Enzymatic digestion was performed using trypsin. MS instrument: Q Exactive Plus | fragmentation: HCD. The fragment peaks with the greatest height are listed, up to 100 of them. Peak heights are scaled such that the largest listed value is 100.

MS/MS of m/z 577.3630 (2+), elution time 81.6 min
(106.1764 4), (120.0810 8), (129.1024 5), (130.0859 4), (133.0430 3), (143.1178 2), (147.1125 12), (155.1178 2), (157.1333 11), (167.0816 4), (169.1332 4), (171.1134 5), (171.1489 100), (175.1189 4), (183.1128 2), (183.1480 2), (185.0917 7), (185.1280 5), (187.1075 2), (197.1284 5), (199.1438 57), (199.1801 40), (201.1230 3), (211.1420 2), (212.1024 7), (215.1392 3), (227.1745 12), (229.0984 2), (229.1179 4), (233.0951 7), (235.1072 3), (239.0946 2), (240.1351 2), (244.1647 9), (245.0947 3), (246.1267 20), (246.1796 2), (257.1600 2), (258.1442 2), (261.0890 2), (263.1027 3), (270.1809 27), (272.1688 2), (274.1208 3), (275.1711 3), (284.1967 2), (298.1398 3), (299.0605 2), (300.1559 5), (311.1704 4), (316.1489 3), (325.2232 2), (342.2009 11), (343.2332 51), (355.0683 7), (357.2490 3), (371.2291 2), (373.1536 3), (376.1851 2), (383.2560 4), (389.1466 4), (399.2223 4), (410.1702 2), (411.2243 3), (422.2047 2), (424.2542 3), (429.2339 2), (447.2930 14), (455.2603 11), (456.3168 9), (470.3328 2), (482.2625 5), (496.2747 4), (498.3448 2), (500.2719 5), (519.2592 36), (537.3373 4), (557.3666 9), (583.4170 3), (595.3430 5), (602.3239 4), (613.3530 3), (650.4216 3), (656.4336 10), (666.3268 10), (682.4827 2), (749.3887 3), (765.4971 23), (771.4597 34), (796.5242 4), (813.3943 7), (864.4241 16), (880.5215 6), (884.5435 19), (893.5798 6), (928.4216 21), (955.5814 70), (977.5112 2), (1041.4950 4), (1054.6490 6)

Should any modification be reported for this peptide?
Nope.

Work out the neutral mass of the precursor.
Take the m/z, subtract 1.00728, multiply what remains by 2, and you get 1152.711 Da.

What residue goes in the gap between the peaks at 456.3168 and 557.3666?
Taking the difference yields 101.0498, in agreement with threonine (T), residue mass 101.0477.

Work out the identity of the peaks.
171.1489 = a2, 955.5814 = y9, 199.1438 = b2, 343.2332 = y3, 771.4597 = y7, 270.1809 = b3, 884.5435 = y8, 147.1125 = y1, 157.1333 = internal AL-28, 656.4336 = y6, 557.3666 = y5, 456.3168 = y4, 1054.6490 = y10, 300.1559 = internal ALD, 197.1284 = internal PV, 129.1024 = y1-18, 171.1134 = internal VA, 185.1280 = internal AL, 130.0859 = y1-17, 399.2223 = internal VALD, 229.1179 = internal LD, 169.1332 = internal PV-28, 298.1398 = internal DVT-18, 201.1230 = internal VT, 316.1489 = internal DVT, 215.1392 = internal TL, 429.2339 = internal LDVT, 183.1128 = internal VT-18, 143.1178 = internal VA-28, 284.1967 = internal VAL, 211.1420 = internal LP, 246.1796 = y2, 325.2232 = y3-18, 183.1480 = internal LP-28

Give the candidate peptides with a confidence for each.
#1 VVALDVTLPVK (very high)
Likely co-fragmented peptide: EMPNVLILPK/2 at m/z 577.34, with 244.1647 = y2, 261.0890 = b2, 357.2490 = y3, 470.3328 = y4, 583.4170 = y5, 682.4827 = y6, 796.5242 = y7, 893.5798 = y8